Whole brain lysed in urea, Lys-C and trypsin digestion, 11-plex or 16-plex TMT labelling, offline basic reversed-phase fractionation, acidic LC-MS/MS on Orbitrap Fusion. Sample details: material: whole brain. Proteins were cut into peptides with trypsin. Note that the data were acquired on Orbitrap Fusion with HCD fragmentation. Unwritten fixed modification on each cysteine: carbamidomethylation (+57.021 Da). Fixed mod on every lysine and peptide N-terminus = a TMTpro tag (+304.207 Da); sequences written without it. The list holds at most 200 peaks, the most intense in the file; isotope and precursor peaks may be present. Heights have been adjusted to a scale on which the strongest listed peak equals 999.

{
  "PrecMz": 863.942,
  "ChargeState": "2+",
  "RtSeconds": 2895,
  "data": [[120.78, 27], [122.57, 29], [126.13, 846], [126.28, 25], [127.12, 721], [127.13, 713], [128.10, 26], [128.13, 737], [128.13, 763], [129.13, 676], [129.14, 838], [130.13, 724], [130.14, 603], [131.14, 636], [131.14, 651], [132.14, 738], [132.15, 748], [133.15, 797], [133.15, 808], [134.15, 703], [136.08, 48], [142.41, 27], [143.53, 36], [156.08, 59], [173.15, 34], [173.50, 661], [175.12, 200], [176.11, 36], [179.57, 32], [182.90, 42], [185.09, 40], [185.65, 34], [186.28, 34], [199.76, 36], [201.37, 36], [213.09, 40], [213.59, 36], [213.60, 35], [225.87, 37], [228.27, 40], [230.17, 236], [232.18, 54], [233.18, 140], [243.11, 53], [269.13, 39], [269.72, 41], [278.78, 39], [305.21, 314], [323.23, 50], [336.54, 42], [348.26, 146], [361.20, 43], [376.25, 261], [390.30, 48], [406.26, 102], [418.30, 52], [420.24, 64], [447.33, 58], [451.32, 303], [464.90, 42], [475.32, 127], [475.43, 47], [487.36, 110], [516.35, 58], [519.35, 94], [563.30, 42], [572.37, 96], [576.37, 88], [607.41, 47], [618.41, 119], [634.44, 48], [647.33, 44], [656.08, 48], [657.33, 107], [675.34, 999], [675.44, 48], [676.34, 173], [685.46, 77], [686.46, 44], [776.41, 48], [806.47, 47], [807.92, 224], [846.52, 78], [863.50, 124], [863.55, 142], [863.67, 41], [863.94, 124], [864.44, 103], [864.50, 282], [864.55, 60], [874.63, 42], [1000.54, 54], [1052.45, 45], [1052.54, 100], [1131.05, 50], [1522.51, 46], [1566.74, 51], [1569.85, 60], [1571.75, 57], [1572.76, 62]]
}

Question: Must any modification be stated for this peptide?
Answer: No modification to report.

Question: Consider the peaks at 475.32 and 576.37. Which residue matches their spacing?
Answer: The residue mass of threonine (T) is 101.05, which matches the gap of 101.05.

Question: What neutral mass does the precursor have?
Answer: The m/z less the proton mass (1.00728), all multiplied by 2, is 1725.869 Da.

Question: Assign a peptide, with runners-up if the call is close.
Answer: AVTVMMDPSSTQR
Confidence: 0.99
Competing matches: none close

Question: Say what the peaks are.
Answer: 675.34 [y6]; 126.13 [tag reporter]; 129.14 [tag reporter]; 133.15 [tag reporter]; 133.15 [tag reporter]; 128.13 [tag reporter]; 132.15 [tag reporter]; 132.14 [tag reporter]; 128.13 [tag reporter]; 130.13 [tag reporter]; 127.12 [tag reporter]; 127.13 [tag reporter]; 134.15 [tag reporter]; 129.13 [tag reporter]; 131.14 [tag reporter]; 131.14 [tag reporter]; 130.14 [tag reporter]; 305.21 [whole tag]; 376.25 [b1]; 175.12 [y1]; 676.34 [y6 iso1]; 348.26 [a1]; 475.32 [b2]; 863.94 [precursor++]; 657.33 [y6-H2O]; 864.44 [precursor++ iso1]; 1052.54 [b7]; 576.37 [b3]; 447.33 [a2]; 675.44 [b4]; 806.47 [b5]; 1052.45 [y9]

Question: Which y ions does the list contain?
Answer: y1, y6 and y9.

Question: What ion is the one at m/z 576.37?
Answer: That's b3 at m/z 576.37, in other words the first 3 residues (AVT), charge 1+.

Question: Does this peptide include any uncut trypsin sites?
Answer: No site was missed.

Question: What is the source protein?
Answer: Exportin-5 (Xpo5, A0A8I6AKL8), residues 16 to 28; the same sequence is also encoded elsewhere (other genes: 1).